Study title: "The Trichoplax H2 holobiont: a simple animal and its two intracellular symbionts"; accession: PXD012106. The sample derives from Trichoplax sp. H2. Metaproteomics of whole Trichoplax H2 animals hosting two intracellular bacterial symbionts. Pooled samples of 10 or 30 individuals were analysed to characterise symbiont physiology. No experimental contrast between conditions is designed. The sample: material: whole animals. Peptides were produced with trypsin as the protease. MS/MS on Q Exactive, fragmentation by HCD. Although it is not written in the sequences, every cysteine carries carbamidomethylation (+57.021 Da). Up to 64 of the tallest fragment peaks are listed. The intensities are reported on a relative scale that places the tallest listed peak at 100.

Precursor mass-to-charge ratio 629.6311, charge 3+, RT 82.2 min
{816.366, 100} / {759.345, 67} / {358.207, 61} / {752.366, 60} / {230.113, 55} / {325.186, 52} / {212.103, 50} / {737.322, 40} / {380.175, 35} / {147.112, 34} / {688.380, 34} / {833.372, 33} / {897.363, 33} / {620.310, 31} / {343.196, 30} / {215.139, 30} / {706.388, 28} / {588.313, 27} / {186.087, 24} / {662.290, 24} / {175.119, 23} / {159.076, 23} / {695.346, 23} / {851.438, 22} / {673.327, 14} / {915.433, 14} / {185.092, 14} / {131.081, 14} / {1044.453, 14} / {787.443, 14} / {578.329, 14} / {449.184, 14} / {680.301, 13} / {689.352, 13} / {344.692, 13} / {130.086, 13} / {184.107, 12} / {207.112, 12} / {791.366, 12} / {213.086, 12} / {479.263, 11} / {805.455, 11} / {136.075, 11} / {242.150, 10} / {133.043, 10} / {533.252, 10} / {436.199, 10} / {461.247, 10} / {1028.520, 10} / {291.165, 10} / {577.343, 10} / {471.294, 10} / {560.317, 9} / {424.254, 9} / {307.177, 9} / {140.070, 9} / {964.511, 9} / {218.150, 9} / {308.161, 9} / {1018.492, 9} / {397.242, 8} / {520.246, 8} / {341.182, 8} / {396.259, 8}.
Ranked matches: {"EIVHVQVGQCGNQM(ox)GSK": "99%"}
Monoisotopic mass: 1885.8775 Da; Explained intensity: 27%; Cleavages seen: 9 of 16; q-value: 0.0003; From protein: Tubulin beta chain (TRIADDRAFT_22309, B3RS67); Protein positions: 3-19; Order not shown by the fragments: E1-H4, G8-Q9, N12-M14, G15-S16
Explained peaks: 130.086 [y(1)-17]; 133.043 [immonium C(cam)]; 147.112 [y(1)]; 215.139 [a(2)]; 291.165 [y(3)]; 344.692 [b(6)-18^2]; 449.184 [y(8)^2]; 461.247 [b(4)-18]; 479.263 [b(4)]; 560.317 [b(5)-18]; 578.329 [b(5)]; 662.290 [y(6)-18]; 673.327 [y(7)-64]; 680.301 [y(6)]; 688.380 [b(6)-18]; 706.388 [b(6)]; 737.322 [y(7)]; 787.443 [b(7)-18]; 805.455 [b(7)]; 897.363 [y(8)]